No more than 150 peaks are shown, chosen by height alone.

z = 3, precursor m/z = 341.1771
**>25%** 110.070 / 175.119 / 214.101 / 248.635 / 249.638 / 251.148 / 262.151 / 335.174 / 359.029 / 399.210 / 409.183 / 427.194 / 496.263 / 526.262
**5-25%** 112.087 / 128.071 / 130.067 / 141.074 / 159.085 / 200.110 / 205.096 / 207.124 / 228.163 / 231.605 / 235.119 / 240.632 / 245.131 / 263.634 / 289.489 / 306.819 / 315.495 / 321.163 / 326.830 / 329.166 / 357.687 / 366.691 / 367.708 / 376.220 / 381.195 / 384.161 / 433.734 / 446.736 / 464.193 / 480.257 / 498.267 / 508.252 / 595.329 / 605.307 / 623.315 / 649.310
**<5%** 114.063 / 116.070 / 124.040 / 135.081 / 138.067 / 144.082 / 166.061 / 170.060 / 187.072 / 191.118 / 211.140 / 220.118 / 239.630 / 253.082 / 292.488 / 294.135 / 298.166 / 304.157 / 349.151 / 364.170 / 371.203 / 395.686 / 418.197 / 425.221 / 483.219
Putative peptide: [+26.0157]-EDRVPHSR [90%]
Modifications: an acetaldehyde adduct on the N-terminus; Precursor error: -0.6 ppm; Matched intensity: 70%; Bond coverage: 7 of 7; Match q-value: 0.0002; Taxon: Homo sapiens
What each peak is: 110.070 [immonium H]; 112.087 [immonium R-NH3]; 128.071 [a1]; 175.119 [y1]; 200.110 [y3 2+]; 205.096 [b3-H2O 2+]; 207.124 [int. PH-CO]; 214.101 [b3 2+]; 235.119 [int. PH]; 239.630 [y4-H2O 2+]; 248.635 [y4 2+]; 251.148 [y6 3+]; 253.082 [b2-H2O]; 262.151 [y2]; 263.634 [b4 2+]; 289.489 [y7 3+]; 298.166 [y5 2+]; 335.174 [precursor-H2O 3+]; 367.708 [y6-NH3 2+]; 371.203 [int. DRV]; 376.220 [y6 2+]; 381.195 [y3-H2O]; 399.210 [y3]; 409.183 [b3-H2O]; 425.221 [y7-NH3 2+]; 427.194 [b3]; 433.734 [y7 2+]; 496.263 [y4]; 498.267 [a4]; 508.252 [b4-H2O]; 526.262 [b4]; 595.329 [y5]; 605.307 [b5-H2O]; 623.315 [b5]

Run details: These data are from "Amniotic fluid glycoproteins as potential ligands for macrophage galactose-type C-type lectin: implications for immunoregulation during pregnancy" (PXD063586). The biological material was derived from Homo sapiens. Sample details: material: amniotic fluid. Digestion of the proteins employed trypsin. Acquired on Orbitrap Exploris 480.